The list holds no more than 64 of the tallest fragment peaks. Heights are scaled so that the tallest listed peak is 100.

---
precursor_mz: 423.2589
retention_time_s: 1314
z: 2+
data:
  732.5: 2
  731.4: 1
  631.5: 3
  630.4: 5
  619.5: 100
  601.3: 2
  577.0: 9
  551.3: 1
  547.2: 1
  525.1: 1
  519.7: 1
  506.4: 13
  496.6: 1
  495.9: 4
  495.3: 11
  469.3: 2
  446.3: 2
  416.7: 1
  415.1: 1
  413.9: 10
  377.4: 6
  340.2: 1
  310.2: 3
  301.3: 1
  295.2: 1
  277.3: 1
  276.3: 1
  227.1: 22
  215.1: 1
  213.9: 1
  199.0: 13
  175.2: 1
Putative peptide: LILETTR, probability 99%
Elemental formula: C37H68N10O12
Precursor error: +1.7 ppm
Matched intensity: 71%
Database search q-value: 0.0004
From protein: V-type ATP synthase alpha chain (ntpA, A0A136WD36)
Position in protein: 488-494
Order not shown by the fragments: T5-R7
Fragment annotation: 199.0 a2+, 227.1 b2+, 310.2 y5++, 377.4 y3+, 506.4 y4+, 601.3 y5-H2O+, 619.5 y5+

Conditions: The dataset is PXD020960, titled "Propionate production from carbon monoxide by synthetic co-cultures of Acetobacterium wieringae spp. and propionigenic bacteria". The study covers Acetobacterium wieringae and Anaerotignum neopropionicum DSM 3847. Experimental condition: strain: Acetobacterium wieringae strain JM + Anaerotignum neopropionicum DSM 3847; material: cell pellet; treatment: carbon monoxide with 20 mM acetate; medium: basal medium with 1 mM formate, 0.1 g/L yeast extract, 20 mM acetate, CO/N2/CO2 (50:30:20) headspace; time: day 15; extract: SDS lysate, in-gel trypsin digest; fraction: gel slice 2. enzyme=trypsin. Fragment spectra were generated by CID and measured on LTQ Orbitrap. Fragment masses are of low resolution, good to about 0.5 m/z.